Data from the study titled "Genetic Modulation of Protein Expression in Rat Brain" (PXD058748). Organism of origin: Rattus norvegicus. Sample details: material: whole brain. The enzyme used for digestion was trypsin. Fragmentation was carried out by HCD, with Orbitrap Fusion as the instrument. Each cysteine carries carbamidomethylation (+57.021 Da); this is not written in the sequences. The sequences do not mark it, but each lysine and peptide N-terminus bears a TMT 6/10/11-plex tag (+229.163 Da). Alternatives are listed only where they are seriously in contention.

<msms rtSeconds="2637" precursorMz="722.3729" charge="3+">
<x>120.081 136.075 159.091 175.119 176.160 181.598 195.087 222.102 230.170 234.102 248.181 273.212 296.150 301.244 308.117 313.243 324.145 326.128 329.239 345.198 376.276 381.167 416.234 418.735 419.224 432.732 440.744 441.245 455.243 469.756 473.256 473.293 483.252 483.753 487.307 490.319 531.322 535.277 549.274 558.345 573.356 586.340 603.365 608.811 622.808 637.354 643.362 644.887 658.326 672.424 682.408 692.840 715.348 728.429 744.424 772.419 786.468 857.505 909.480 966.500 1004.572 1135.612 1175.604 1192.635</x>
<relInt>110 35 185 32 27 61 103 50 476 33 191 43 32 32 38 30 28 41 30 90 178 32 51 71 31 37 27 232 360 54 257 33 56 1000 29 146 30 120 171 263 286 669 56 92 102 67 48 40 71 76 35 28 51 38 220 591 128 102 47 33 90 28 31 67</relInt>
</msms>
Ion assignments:
| m/z | ion |
|---|---|
| 376.28 | y1 +K |
| 490.32 | y2 +N |
| 637.35 | y3 +M[Oxidation] |
| 345.20 | b1 +D |
| 416.23 | b2 +A |
| 473.26 | b3 +G |
| 586.34 | b4 +L |
| 772.42 | b5 +W |
| 909.48 | b6 +H |
| 455.24 | b6 2+ |
| 966.50 | b7 +G |
| 483.75 | b7 2+ |
| 549.27 | b8 2+ +M |
| 622.81 | b9 2+ +F |
| 658.33 | b10 2+ +A |
| 715.35 | b11 2+ +N |
| 473.29 | y2-NH3 |
| 573.36 | y3-CH4SO |
| 672.42 | y4-CH4SO |
| 786.47 | y5-CH4SO |
| 857.51 | y6-CH4SO |
| 1004.57 | y7-CH4SO |
| 1135.61 | y8-CH4SO |
| 1192.64 | y9-CH4SO |
| 558.35 | a4 |
| 744.42 | a5 |
| 195.09 | internal HG |
| 296.15 | internal WH-CO |
| 324.15 | internal WH |
| 326.13 | internal HGM |
| 381.17 | internal WHG |
| 120.08 | F immonium |
| 159.09 | W immonium |
| 230.17 | whole tag |
Likeliest peptide: DAGLWHGMFANVM[Oxidation]NK
Confidence: 99%
PTMs: oxidation on M13; Formula: C91[13C]8H151N23[15N]2O25S2; Calculated mass: 2164.0963 Da; Precursor mass error: +0.2 ppm; Backbone bonds with an ion: 14 of 14; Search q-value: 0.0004; Organism: Rattus norvegicus; Order not fixed by the main ion series: none